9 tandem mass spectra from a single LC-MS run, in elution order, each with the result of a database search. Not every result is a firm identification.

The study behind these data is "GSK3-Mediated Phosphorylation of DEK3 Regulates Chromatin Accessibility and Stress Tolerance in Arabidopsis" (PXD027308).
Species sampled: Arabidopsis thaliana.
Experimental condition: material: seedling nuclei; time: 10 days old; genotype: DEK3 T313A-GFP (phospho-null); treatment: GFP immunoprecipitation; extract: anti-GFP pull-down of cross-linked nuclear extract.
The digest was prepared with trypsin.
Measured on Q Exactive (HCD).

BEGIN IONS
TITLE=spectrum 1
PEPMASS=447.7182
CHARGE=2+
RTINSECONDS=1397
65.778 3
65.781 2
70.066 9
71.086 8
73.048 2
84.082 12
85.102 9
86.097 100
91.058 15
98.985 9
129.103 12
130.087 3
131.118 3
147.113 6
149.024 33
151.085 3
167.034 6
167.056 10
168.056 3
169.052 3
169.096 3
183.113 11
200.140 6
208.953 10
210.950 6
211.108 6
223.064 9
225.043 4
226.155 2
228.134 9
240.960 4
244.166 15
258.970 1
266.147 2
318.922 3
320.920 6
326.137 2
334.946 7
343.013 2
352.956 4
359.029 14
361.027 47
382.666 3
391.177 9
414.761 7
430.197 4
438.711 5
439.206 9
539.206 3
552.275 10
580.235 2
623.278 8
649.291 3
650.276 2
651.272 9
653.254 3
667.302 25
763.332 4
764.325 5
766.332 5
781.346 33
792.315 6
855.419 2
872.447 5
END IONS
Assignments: none
Possible peptides: no confident match
Measured neutral mass: 893.422 Da

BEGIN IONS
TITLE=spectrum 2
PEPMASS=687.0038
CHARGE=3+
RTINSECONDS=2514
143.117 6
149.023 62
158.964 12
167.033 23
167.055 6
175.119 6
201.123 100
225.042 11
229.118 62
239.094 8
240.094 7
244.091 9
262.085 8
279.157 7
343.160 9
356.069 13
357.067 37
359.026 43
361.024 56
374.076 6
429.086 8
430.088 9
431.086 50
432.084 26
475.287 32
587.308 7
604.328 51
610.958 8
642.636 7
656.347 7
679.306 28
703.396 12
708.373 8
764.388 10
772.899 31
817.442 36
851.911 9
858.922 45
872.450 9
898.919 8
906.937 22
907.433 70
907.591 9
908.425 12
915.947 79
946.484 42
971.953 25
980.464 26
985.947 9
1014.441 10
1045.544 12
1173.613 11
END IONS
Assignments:
| m/z | ion |
|---|---|
| 475.287 | y4 |
| 604.328 | y5 +E |
| 703.396 | y6 +V |
| 817.442 | y7 +N |
| 946.484 | y8 +E |
| 1045.544 | y9 +V |
| 1173.613 | y10 +Q |
| 587.308 | y10^2 |
| 708.373 | y12^2 +NK |
| 772.899 | y13^2 +E |
| 858.922 | y15^2 +GD |
| 915.947 | y16^2 +N |
| 980.464 | y17^2 +E |
| 229.118 | b2 +VE |
| 343.160 | b3 +N |
| 1014.441 | b9 |
| 764.388 | y13-NH3^2 |
| 906.937 | y16-H2O^2 |
| 907.433 | y16-NH3^2 |
| 971.953 | y17-NH3^2 |
| 201.123 | a2 |
| 244.091 | int(EN) |
Possible peptides:
  VENGDENKQVENVEGK(+14.02)EK, probability 0.45
  VENGDENKQVENVEGKE(+14.02)K, probability 0.25
  VENGDENKQVENVEGKEK(+14.02), probability 0.15
Measured neutral mass: 2057.990 Da

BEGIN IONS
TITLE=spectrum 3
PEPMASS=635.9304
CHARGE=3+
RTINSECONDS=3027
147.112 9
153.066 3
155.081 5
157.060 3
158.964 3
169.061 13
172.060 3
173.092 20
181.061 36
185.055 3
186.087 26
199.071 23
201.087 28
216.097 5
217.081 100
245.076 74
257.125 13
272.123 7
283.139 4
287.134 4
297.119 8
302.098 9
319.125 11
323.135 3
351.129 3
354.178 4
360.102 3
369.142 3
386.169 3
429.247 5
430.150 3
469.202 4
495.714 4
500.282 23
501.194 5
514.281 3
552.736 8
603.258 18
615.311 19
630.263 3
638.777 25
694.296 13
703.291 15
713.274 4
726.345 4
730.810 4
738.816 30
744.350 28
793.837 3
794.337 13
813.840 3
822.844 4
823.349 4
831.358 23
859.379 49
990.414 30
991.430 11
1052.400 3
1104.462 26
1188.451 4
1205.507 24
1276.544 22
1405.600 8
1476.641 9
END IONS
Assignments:
| m/z | ion |
|---|---|
| 147.112 | y1 +K |
| 429.247 | y4 +D(-18.01)GK |
| 500.282 | y5 +A |
| 615.311 | y6 +D |
| 744.350 | y7 +E |
| 859.379 | y8 +D |
| 990.414 | y9 +M |
| 495.714 | y9^2 |
| 1104.462 | y10 +N |
| 552.736 | y10^2 |
| 1205.507 | y11 +T |
| 603.258 | y11^2 |
| 1276.544 | y12 +A |
| 638.777 | y12^2 |
| 1405.600 | y13 +E |
| 703.291 | y13^2 |
| 1476.641 | y14 +A |
| 738.816 | y14^2 |
| 831.358 | y16^2 +GQ |
| 245.076 | b2 +DE |
| 302.098 | b3 +G |
| 430.150 | b4 +Q |
| 501.194 | b5 +A |
| 726.345 | y7-H2O |
| 694.296 | y13-H2O^2 |
| 793.837 | y15-H2O^2 |
| 794.337 | y15-NH3^2 |
| 822.844 | y16-NH3^2 |
| 217.081 | a2 |
| 630.263 | precursor-NH3^3 |
| 155.081 | int(AT-H2O) |
| 169.061 | int(AD(-18.01)) |
| 173.092 | int(AT) |
| 186.087 | int(GQ) |
| 201.087 | int(AE) |
| 216.097 | int(TN) |
| 257.125 | int(GQA) |
| 272.123 | int(AEA) |
| 283.139 | int(D(-18.01)GK) |
| 287.134 | int(ATN) |
| 354.178 | int(AD(-18.01)GK) |
| 360.102 | int(DED) |
| 386.169 | int(EGQA) |
| 823.349 | y16-NH3^2+i |
Possible peptides:
  DEGQAEATNMDEDAD(-18.01)GKK, probability 0.85
  something else, probability 0.15
Matched intensity: 84%
Backbone bonds with an ion: 14 of 17
Measured neutral mass: 1904.769 Da
Residues the ladder does not order: D1-E2, D15-K17

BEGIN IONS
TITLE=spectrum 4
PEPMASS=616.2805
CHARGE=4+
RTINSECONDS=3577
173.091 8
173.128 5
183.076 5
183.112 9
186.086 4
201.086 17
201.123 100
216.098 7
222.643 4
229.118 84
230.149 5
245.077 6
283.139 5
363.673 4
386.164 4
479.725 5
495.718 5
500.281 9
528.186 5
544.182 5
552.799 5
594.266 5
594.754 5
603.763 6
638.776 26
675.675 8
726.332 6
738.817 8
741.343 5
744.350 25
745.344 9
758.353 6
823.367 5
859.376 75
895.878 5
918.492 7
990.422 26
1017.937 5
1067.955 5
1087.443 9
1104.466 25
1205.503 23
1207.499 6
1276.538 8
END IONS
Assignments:
| m/z | ion |
|---|---|
| 500.281 | y5 |
| 744.350 | y7 +ED |
| 859.376 | y8 +D |
| 990.422 | y9 +M |
| 495.718 | y9^2 |
| 1104.466 | y10 +N |
| 1205.503 | y11 +T |
| 1276.538 | y12 +A |
| 638.776 | y12^2 |
| 738.817 | y14^2 +AE |
| 895.878 | y17^2 +EGQ |
| 1067.955 | y20^2 +TKD |
| 745.344 | y21^3 +V |
| 229.118 | b2 +VE |
| 726.332 | y7-H2O |
| 363.673 | y7-H2O^2 |
| 1087.443 | y10-NH3 |
| 594.754 | y11-NH3^2 |
| 201.123 | a2 |
| 173.091 | int(AT) |
| 183.076 | int(AE-H2O) |
| 186.086 | int(GQ) |
| 201.086 | int(AE) |
| 216.098 | int(TN) |
| 230.149 | int(TK) |
| 245.077 | int(DE) |
| 283.139 | int(D(-18.01)GK) |
| 386.164 | int(EGQA) |
Possible peptides:
  VEVTKDEGQAEATNMDEDAD(-18.01)GKK, probability 0.75
  VEVTKDEGQAEATNMDED(-18.01)ADGKK, probability 0.10
  something else, probability 0.15
Measured neutral mass: 2461.093 Da

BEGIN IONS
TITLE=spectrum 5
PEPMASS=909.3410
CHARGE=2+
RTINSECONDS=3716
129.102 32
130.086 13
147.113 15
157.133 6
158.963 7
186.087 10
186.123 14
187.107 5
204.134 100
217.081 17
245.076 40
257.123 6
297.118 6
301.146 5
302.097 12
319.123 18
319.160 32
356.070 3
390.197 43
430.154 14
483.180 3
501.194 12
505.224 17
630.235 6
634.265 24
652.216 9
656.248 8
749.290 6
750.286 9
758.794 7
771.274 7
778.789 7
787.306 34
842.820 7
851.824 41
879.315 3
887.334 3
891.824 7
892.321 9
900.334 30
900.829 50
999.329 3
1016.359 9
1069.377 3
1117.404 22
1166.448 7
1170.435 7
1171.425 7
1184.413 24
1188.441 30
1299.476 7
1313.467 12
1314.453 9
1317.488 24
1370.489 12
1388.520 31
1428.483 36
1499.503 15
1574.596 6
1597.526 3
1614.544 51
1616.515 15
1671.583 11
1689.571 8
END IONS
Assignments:
| m/z | ion |
|---|---|
| 147.113 | y1 +K |
| 204.134 | y2 +G |
| 319.160 | y3 +D |
| 390.197 | y4 +A |
| 505.224 | y5 +D |
| 634.265 | y6 +E |
| 771.274 | y7 +D(+21.98) |
| 1016.359 | y9 +NM |
| 1117.404 | y10 +T |
| 1188.441 | y11 +A |
| 1317.488 | y12 +E |
| 1388.520 | y13 +A |
| 758.794 | y14^2 +Q |
| 787.306 | y15^2 +G |
| 851.824 | y16^2 +E |
| 245.076 | b2 +DE |
| 302.097 | b3 +G |
| 430.154 | b4 +Q |
| 501.194 | b5 +A |
| 630.235 | b6 +E |
| 1184.413 | b11 |
| 1428.483 | b13 +ED |
| 1499.503 | b14 +A |
| 1614.544 | b15 +D |
| 129.102 | y1-H2O |
| 130.086 | y1-NH3 |
| 186.123 | y2-H2O |
| 187.107 | y2-NH3 |
| 999.329 | y9-NH3 |
| 1170.435 | y11-H2O |
| 1171.425 | y11-NH3 |
| 1299.476 | y12-H2O |
| 750.286 | y14-NH3^2 |
| 778.789 | y15-NH3^2 |
| 842.820 | y16-H2O^2 |
| 483.180 | b5-H2O |
| 1597.526 | b15-NH3 |
| 217.081 | a2 |
| 900.334 | precursor-H2O^2 |
| 900.829 | precursor-NH3^2 |
| 186.087 | int(GQ) |
| 257.123 | int(GQA) |
Possible peptides:
  DEGQAEATNMDEDADGK plus a sodium ion in place of a proton (+21.982 Da), site not determined, probability 0.90
Measured neutral mass: 1816.667 Da

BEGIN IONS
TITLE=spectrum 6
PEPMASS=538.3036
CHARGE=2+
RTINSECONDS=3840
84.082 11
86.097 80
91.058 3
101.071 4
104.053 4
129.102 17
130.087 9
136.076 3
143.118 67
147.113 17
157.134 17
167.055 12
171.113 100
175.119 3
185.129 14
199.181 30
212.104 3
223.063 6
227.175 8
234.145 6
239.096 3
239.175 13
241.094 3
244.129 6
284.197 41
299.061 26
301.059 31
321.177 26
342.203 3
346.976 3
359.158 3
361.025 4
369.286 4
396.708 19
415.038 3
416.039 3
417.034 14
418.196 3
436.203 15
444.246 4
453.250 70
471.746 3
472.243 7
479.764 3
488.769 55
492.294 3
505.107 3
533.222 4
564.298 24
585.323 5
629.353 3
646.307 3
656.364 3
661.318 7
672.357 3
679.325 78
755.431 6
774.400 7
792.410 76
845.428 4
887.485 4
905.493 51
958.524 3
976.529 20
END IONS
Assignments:
| m/z | ion |
|---|---|
| 147.113 | y1 +K |
| 234.145 | y2 +S |
| 321.177 | y3 +S |
| 436.203 | y4 +D |
| 564.298 | y5 +K |
| 679.325 | y6 +D |
| 792.410 | y7 +I |
| 396.708 | y7^2 |
| 905.493 | y8 +L |
| 453.250 | y8^2 |
| 976.529 | y9 +A |
| 488.769 | y9^2 |
| 171.113 | b2 +VA |
| 284.197 | b3 +L |
| 755.431 | b7 |
| 129.102 | y1-H2O |
| 130.087 | y1-NH3 |
| 418.196 | y4-H2O |
| 661.318 | y6-H2O |
| 774.400 | y7-H2O |
| 887.485 | y8-H2O |
| 444.246 | y8-H2O^2 |
| 958.524 | y9-H2O |
| 479.764 | y9-H2O^2 |
| 143.118 | a2 |
| 157.134 | int(AL-CO) |
| 185.129 | int(AL) |
| 199.181 | int(LI-CO) |
| 227.175 | int(LI) |
| 244.129 | int(DK) |
| 342.203 | int(LID) |
| 359.158 | int(DKD) |
| 472.243 | int(IDKD) |
| 84.082 | imm(K-NH3) |
| 86.097 | imm(L/I) |
Possible peptides:
  VALIDKDSSK, probability 0.99
Matched intensity: 83%
Backbone bonds with an ion: 9 of 9
Measured neutral mass: 1074.593 Da
Residues the ladder does not order: none

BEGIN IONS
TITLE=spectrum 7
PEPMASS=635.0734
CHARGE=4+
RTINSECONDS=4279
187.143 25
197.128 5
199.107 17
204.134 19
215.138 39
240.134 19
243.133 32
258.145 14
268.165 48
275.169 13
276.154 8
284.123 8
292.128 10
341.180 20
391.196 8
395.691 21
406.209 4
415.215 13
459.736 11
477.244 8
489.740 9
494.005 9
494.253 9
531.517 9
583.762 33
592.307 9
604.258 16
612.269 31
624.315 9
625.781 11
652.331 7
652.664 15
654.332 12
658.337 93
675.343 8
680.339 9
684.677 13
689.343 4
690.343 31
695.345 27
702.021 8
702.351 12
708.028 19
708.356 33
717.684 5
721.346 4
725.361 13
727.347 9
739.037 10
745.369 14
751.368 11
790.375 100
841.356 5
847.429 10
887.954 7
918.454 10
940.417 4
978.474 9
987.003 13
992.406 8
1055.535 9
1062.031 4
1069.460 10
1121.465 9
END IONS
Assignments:
| m/z | ion |
|---|---|
| 204.134 | y2 +GK |
| 275.169 | y3 +A |
| 406.209 | y4 +M |
| 477.244 | y5 +A |
| 790.375 | y8 +PSE |
| 395.691 | y8^2 |
| 918.454 | y9 +K |
| 459.736 | y9^2 |
| 624.315 | y12^2 +SLE |
| 725.361 | y14^2 +TT |
| 1062.031 | y19^2 |
| 708.356 | y19^3 |
| 751.368 | y20^3 +E |
| 415.215 | b4 |
| 689.343 | b12^2 |
| 258.145 | y3-NH3 |
| 268.165 | b3-H2O |
| 494.253 | b5-H2O |
| 680.339 | b12-H2O^2 |
Possible peptides:
  ATIEPTANK(+162.05)TTSLEKPSEAMAGK, probability 0.80
  something else, probability 0.20
Measured neutral mass: 2536.264 Da

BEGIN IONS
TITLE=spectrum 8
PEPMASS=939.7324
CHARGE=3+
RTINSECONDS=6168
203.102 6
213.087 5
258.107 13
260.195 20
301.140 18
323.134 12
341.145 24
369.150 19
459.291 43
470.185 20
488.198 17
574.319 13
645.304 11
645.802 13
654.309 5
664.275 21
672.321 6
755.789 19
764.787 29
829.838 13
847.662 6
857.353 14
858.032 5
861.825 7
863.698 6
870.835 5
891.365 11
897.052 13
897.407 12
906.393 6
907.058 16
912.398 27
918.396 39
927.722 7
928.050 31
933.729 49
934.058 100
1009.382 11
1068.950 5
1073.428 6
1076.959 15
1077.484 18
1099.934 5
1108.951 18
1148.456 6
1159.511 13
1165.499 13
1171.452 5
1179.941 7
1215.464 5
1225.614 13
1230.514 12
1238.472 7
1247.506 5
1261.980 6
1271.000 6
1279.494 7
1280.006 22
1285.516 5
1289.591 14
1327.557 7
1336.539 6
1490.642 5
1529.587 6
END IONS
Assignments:
| m/z | ion |
|---|---|
| 260.195 | y2 +IK |
| 459.291 | y4 +AQ |
| 574.319 | y5 +D |
| 1230.514 | y10 |
| 1327.557 | y11 +P |
| 664.275 | y11^2 |
| 829.838 | y14^2 +MAE |
| 1009.382 | y17^2 +DED |
| 1073.428 | y18^2 +K |
| 1108.951 | y19^2 +A |
| 1165.499 | y20^2 +L |
| 488.198 | b4 |
| 672.321 | b6 +LA |
| 1159.511 | b10 |
| 1490.642 | b13 +MAE |
| 1179.941 | b20^2 |
| 1215.464 | b21^2 +A |
| 1279.494 | b22^2 +Q |
| 1076.959 | y19-CH4SO^2 |
| 1099.934 | y19-H2O^2 |
| 1285.516 | y22-NH3^2 |
| 213.087 | b2-H2O |
| 341.145 | b3-H2O |
| 470.185 | b4-H2O |
| 654.309 | b6-H2O |
| 1171.452 | b20-NH3^2 |
| 1271.000 | b22-NH3^2 |
| 203.102 | a2 |
| 918.396 | precursor-CH4SO^3 |
| 933.729 | precursor-H2O^3 |
| 934.058 | precursor-NH3^3 |
| 258.107 | int(QE) |
Possible peptides:
  ETQELAKDEDMAEPDNM(+15.99)EIDAQIK and a potassium ion in place of a proton (+37.956 Da), position not fixed by the fragments, probability 0.40
  something else, probability 0.60
Measured neutral mass: 2816.175 Da

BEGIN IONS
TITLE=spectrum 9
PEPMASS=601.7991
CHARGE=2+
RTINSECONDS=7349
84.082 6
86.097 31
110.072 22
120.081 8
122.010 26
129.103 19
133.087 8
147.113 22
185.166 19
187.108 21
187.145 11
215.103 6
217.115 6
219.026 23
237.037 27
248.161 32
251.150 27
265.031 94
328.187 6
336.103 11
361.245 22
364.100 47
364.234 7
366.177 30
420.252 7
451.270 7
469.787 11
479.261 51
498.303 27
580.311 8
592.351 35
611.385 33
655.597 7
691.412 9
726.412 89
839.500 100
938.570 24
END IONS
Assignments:
| m/z | ion |
|---|---|
| 147.113 | y1 +K |
| 248.161 | y2 +T |
| 361.245 | y3 +I |
| 498.303 | y4 +H |
| 611.385 | y5 +I |
| 726.412 | y6 +D |
| 839.500 | y7 +L |
| 420.252 | y7^2 |
| 938.570 | y8 +V |
| 469.787 | y8^2 |
| 265.031 | b2 +C[+45.9877]D |
| 364.100 | b3 +V |
| 129.103 | y1-H2O |
| 122.010 | a1 |
| 237.037 | a2 |
| 336.103 | a3 |
| 187.108 | int(DV-CO) |
| 215.103 | int(DV) |
| 251.150 | int(IH) |
| 328.187 | int(DVL) |
| 364.234 | int(IHI) |
| 366.177 | int(DIH) |
| 479.261 | int(LDIH) |
| 84.082 | imm(K-NH3) |
| 86.097 | imm(L/I) |
| 110.072 | imm(H) |
Possible peptides:
  C[+45.9877]DVLDIHITK, probability 0.90
Measured neutral mass: 1201.584 Da